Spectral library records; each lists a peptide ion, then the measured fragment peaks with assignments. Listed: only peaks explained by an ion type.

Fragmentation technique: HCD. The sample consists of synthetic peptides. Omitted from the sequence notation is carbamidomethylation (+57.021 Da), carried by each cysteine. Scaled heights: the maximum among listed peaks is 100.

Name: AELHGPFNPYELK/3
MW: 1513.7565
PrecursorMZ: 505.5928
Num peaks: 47
110.071 48 immonium H
120.081 30 immonium F
127.087 7 int. GP-CO
129.102 29 y1-H2O
130.086 17 y1-NH3
136.076 11 immonium Y
147.113 33 y1
155.081 19 int. GP
173.092 30 a2
195.089 15 int. HG
201.087 17 b2
223.155 10 int. LH-CO
233.128 47 int. PY-CO
242.186 6 y2-H2O
251.150 30 int. LH
260.197 55 y2
261.123 48 int. PY
265.118 6 int. YE-CO
293.113 23 int. YE
302.150 5 int. GPF
308.172 16 int. LHG
325.181 47 y5++
359.171 5 int. PFN
362.179 13 int. ELH-H2O
371.229 40 y3-H2O
380.193 10 int. ELH
389.240 24 y3
390.166 100 int. PYE
406.198 8 int. YEL
416.191 11 int. GPFN
423.235 18 a4
433.218 5 b4-H2O
437.214 10 int. ELHG
439.209 10 int. HGPF
451.230 27 b4
480.256 10 a5
490.240 4 b5-H2O
503.251 23 int. PYEL
508.251 39 b5
552.302 51 y4
605.304 6 b6
649.356 95 y5
724.378 20 a7
752.372 24 b7
763.399 6 y6
866.415 11 b8
1064.540 4 y9
Estimated confidence: confident, 99%

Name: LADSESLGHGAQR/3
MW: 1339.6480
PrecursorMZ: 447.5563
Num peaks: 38
157.134 29 a2
175.071 1 int. DS-CO
175.119 3 y1
185.128 18 b2
187.071 1 int. AD
199.071 1 int. SE-H2O
203.066 2 int. DS
217.082 2 int. SE
274.103 1 int. ADS
284.651 3 y5++
286.104 1 int. SES-H2O
300.155 4 b3
303.176 1 y2
304.114 2 int. SES
313.161 3 y6++
314.099 3 int. DSE-H2O
332.107 2 int. DSE
369.703 3 y7++
374.218 2 y3
413.220 13 y8++
419.139 3 int. DSES
431.236 13 y4
441.557 4 parent-H2O+++
468.735 4 y9-H2O++
477.741 8 y9++
512.253 3 y10-H2O++
512.747 2 y10-NH3++
521.257 29 y10++
568.295 10 y5
569.765 12 y11-H2O++
578.770 100 y11++
585.252 2 b6-H2O
605.284 10 y12-H2O++
614.289 73 y12++
625.316 28 y6
738.400 7 y7
825.431 10 y8
954.471 1 y9
Estimated confidence: confident, 99%

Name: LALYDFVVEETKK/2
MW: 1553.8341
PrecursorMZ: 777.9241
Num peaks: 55
120.081 8 immonium F
129.102 13 y1-H2O
130.086 3 y1-NH3
136.076 23 immonium Y
147.113 9 y1
157.133 38 a2
185.128 100 b2
229.118 3 int. VE
230.150 10 int. TK
247.144 3 int. FV
249.160 32 int. LY-CO
251.103 2 int. YD-CO
263.102 5 int. DF
275.208 9 y2
277.154 18 int. LY
279.097 7 int. YD
298.212 45 b3
348.191 8 int. ALY
358.162 4 int. VEE
360.140 3 int. EET
362.172 11 int. DFV
376.255 19 y3
392.181 25 int. LYD
426.166 10 int. YDF
459.210 5 int. VEET
461.236 4 int. DFVV
463.220 8 int. ALYD
475.254 3 int. FVVE
487.290 5 y4-H2O
488.232 2 int. EETK
490.276 4 y8++
505.298 18 y4
525.235 7 int. YDFV
539.251 3 int. LYDF
547.792 5 y9++
576.303 6 b5
616.331 6 y5-H2O
629.322 21 y10++
634.340 32 y5
685.863 20 y11++
705.354 3 b6-H2O
715.396 3 y6-H2O
721.386 9 y12++
723.376 4 b6
733.409 61 y6
814.469 2 y7-H2O
832.477 45 y7
961.533 2 y8-H2O
979.546 52 y8
1076.564 6 y9-H2O
1094.572 95 y9
1239.621 6 y10-H2O
1257.634 81 y10
1370.719 23 y11
1441.754 7 y12
Estimated confidence: confident, 99%